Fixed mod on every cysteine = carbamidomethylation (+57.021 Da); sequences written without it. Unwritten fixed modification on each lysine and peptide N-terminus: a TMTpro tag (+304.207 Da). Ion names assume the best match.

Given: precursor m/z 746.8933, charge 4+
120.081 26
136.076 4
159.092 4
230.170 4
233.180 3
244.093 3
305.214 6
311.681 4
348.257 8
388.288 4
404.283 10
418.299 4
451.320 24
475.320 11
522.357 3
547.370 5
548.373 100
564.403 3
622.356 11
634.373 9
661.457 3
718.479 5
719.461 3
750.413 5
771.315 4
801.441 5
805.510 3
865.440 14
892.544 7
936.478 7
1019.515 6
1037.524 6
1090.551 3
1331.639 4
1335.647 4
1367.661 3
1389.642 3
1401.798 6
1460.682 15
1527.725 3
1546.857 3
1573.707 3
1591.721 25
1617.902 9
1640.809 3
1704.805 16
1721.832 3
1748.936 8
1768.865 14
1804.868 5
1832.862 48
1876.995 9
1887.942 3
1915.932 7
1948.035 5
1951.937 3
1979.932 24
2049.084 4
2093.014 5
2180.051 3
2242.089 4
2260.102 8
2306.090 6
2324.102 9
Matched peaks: no assignments
Candidates: none found
Neutral mass: 2983.544 Da

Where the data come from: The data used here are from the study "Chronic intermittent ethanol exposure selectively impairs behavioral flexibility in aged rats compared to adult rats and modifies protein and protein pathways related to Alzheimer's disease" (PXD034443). Sample species: Rattus norvegicus. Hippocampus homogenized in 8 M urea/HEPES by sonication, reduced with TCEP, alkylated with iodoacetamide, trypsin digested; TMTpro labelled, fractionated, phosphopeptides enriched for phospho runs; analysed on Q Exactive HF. Recorded for this sample: material: hippocampus; time: aged (70 weeks old at start); tmt mix: ethanol gavage and water gavage rats; fraction: 18. Digestion protease: trypsin. What were the spectra measured on? Q Exactive HF.